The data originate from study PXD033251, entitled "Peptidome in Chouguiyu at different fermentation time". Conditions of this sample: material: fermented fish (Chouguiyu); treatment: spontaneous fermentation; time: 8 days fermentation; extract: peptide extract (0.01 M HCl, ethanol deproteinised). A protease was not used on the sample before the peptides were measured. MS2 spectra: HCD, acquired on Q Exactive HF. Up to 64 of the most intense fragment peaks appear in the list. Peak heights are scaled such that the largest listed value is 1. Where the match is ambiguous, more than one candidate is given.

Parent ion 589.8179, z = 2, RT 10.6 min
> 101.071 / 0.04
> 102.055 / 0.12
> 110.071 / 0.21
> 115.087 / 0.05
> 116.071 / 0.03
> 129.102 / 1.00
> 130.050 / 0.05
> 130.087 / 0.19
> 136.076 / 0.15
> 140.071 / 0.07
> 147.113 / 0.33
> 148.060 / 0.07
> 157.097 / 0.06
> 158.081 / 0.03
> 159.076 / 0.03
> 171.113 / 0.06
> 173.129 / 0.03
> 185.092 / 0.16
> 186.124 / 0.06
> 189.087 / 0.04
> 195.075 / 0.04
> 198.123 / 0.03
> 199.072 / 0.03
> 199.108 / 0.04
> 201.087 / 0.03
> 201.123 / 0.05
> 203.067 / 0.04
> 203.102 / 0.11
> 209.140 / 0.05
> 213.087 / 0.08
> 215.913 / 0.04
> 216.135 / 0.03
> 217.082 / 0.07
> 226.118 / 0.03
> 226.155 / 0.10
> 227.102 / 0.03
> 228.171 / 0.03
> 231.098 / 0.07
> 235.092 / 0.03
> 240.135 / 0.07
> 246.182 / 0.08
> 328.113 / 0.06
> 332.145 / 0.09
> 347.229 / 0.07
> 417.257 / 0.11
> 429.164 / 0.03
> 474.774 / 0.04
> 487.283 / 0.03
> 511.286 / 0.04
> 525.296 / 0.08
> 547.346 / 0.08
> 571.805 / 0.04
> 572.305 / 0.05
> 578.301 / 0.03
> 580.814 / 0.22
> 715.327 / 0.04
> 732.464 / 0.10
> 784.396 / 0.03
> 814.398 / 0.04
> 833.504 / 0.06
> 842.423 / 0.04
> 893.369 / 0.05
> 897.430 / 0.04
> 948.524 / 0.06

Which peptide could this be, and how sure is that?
{"ETDTGKTVTVK": "99%"}

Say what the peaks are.
102.055 (a1), 129.102 (y1-H2O), 130.087 (y1-NH3), 147.113 (y1), 203.102 (a2), 213.087 (b2-H2O), 228.171 (y2-H2O), 231.098 (b2), 246.182 (y2), 328.113 (b3-H2O), 347.229 (y3), 417.257 (y8++), 429.164 (b4-H2O), 474.774 (y9++), 525.296 (y10++), 547.346 (y5), 580.814 (precursor-H2O++), 715.327 (b7-H2O), 732.464 (y7), 814.398 (b8-H2O), 833.504 (y8)

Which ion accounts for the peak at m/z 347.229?
m/z 347.229 is y3: the last 3 residues (TVK), charge 1+.

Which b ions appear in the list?
b2.